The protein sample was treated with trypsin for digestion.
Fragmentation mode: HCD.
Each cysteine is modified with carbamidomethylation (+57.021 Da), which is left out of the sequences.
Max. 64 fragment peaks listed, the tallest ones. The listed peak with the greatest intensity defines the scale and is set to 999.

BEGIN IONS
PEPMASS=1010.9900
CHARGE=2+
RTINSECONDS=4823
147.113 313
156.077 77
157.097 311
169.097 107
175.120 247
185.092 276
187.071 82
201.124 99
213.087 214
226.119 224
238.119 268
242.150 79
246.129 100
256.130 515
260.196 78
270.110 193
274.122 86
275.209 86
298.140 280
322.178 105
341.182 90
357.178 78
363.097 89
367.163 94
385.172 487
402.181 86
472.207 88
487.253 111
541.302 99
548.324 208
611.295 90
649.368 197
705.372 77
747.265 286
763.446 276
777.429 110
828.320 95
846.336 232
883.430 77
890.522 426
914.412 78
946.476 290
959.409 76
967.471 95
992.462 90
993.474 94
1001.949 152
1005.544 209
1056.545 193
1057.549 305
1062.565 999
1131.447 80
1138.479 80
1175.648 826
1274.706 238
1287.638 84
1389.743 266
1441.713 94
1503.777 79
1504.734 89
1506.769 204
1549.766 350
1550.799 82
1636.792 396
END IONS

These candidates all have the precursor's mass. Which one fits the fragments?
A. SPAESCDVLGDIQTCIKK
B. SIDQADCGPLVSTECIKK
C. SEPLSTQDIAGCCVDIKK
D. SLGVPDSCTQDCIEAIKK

Option A: SPAESCDVLGDIQTCIKK. Count the b and y ions that match: 23 for A, 5 for B, 3 for C and 4 for D.

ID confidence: very high
Identified fragments:
- 147.113: y1
- 157.097: a2
- 169.097: internal PA
- 185.092: b2
- 238.119: b3-H2O
- 242.150: internal IQ
- 246.129: internal CI-CO
- 256.130: b3
- 274.122: internal CI
- 275.209: y2
- 298.140: internal PAE
- 357.178: a4
- 363.097: internal SCD
- 367.163: b4-H2O
- 385.172: b4
- 472.207: b5
- 548.324: y4
- 649.368: y5
- 747.265: b7
- 777.429: y6
- 828.320: b8-H2O
- 846.336: b8
- 883.430: y15^2
- 890.522: y7
- 959.409: b9
- 967.471: y17^2
- 1005.544: y8
- 1062.565: y9
- 1131.447: b11
- 1175.648: y10
- 1274.706: y11
- 1389.743: y12
- 1549.766: y13
- 1636.792: y14